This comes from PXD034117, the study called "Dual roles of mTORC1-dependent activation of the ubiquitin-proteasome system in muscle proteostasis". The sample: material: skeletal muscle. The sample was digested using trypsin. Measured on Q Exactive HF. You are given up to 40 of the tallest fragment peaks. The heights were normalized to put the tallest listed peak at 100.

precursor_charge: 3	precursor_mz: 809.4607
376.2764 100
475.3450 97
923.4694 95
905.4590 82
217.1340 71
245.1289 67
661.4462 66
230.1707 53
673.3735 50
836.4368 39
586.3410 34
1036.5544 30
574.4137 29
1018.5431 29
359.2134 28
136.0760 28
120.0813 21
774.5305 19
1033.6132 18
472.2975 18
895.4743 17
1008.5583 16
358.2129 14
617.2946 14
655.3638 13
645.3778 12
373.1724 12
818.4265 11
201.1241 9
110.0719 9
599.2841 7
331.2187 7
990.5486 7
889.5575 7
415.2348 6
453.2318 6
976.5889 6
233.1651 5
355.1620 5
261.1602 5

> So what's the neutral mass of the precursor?
From (m/z − 1.00728) × 3 we get 2425.360 Da.

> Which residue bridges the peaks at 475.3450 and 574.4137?
A difference of 99.0687 is observed; it matches valine (V), residue mass 99.0684.

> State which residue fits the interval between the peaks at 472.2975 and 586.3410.
Here the gap is 114.0435, a match for asparagine (N) with its residue mass of 114.0429.

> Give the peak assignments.
376.2764 y1 | 475.3450 y2 | 574.4137 y3 | 661.4462 y4 | 774.5305 y5 | 889.5575 y6 | 976.5889 y7 | 1033.6132 y8 | 359.2134 b1 | 472.2975 b2 | 586.3410 b3 | 673.3735 b4 | 836.4368 b5 | 923.4694 b6 | 1036.5544 b7 | 655.3638 b4-H2O | 818.4265 b5-H2O | 905.4590 b6-H2O | 1018.5431 b7-H2O | 331.2187 a1 | 645.3778 a4 | 895.4743 a6 | 1008.5583 a7 | 201.1241 SI internal | 217.1340 PF-CO internal | 233.1651 FL-CO internal | 245.1289 PF internal | 261.1602 FL internal | 358.2129 IPF internal | 373.1724 LGSD internal | 415.2348 PFLG internal | 617.2946 PFLGSD internal | 120.0813 immonium F | 136.0760 immonium Y | 230.1707 whole tag

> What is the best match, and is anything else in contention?
(+229.16)-ELNSYSIPFLGSDISVVK(+229.16)
Assignment confidence: confident